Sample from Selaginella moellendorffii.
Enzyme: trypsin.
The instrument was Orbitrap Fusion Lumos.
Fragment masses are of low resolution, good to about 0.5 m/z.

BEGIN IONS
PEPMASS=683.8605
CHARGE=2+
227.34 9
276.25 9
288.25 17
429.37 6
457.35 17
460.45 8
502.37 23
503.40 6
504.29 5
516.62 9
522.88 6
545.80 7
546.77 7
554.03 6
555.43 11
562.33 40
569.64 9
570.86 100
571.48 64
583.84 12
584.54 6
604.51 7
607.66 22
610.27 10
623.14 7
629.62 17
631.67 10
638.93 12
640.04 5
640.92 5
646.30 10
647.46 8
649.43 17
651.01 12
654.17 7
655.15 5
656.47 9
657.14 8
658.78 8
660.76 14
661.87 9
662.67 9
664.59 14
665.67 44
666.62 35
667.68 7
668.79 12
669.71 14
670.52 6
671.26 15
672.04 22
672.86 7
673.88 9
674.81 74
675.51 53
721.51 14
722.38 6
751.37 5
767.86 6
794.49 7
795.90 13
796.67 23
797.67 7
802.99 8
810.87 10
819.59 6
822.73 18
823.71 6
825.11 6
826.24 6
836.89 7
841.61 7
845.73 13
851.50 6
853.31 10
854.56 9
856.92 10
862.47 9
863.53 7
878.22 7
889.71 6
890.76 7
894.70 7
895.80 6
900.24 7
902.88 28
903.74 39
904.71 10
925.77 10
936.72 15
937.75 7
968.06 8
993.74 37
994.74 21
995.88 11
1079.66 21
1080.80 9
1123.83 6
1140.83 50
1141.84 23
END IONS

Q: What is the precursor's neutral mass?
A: From (m/z − 1.00728) × 2 we get 1365.706 Da.

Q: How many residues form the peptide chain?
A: 12 residues long.

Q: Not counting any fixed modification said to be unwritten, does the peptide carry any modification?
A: No modification to report.

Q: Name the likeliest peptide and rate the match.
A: LIFGNTNFGDLR (very high)

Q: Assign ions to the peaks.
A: b2 at 227.34, y2 at 288.25, y4 at 460.45, y10++ at 570.86, y5 at 607.66, b6-NH3 at 629.62, precursor-H2O++ at 674.81, y6 at 721.51, y6 isotope at 722.38, y7 at 822.73, y7 isotope at 823.71, b8-H2O at 889.71, b8-NH3 at 890.76, y8 at 936.72, y8 isotope at 937.75, y9 at 993.74, y9 isotope at 994.74, b10 at 1079.66, b10 isotope at 1080.80, y10-NH3 at 1123.83, y10 at 1140.83, y10 isotope at 1141.84